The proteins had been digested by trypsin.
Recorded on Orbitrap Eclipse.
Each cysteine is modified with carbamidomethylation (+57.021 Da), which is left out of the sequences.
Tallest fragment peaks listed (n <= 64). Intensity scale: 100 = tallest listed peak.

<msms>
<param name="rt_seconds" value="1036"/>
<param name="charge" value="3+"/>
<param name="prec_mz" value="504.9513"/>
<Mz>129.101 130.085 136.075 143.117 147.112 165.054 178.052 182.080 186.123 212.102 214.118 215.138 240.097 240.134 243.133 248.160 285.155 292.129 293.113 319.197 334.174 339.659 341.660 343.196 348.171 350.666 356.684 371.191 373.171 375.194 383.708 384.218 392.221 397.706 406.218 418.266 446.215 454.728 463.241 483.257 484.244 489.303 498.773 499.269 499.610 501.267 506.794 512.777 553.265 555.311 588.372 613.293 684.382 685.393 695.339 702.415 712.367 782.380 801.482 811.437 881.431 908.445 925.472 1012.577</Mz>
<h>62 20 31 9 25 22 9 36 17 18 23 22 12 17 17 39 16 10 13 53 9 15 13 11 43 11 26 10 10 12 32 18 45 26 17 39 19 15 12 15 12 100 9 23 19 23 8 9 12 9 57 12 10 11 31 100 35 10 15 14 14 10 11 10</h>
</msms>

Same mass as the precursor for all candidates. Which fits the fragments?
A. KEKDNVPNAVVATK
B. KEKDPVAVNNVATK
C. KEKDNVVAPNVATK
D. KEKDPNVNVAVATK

Choice D (KEKDPNVNVAVATK).

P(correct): 99%
Assignments: 147.112: y1 | 248.160: y2 | 319.197: y3 | 418.266: y4 | 489.303: y5 | 588.372: y6 | 702.415: y7 | 801.482: y8 | 1012.577: y10 | 506.794: y10²⁺ | 501.267: b4 | 712.367: b6 | 356.684: b6²⁺ | 811.437: b7 | 406.218: b7²⁺ | 925.472: b8 | 463.241: b8²⁺ | 512.777: b9²⁺ | 129.101: y1-H2O | 130.085: y1-NH3 | 685.393: y7-NH3 | 343.196: y7-NH3²⁺ | 240.134: b2-H2O | 483.257: b4-H2O | 484.244: b4-NH3 | 695.339: b6-NH3 | 348.171: b6-NH3²⁺ | 397.706: b7-NH3²⁺ | 908.445: b8-NH3 | 454.728: b8-NH3²⁺ | 186.123: NV-CO internal | 212.102: PN internal | 214.118: NV internal | 285.155: NVA internal | 373.171: EKD internal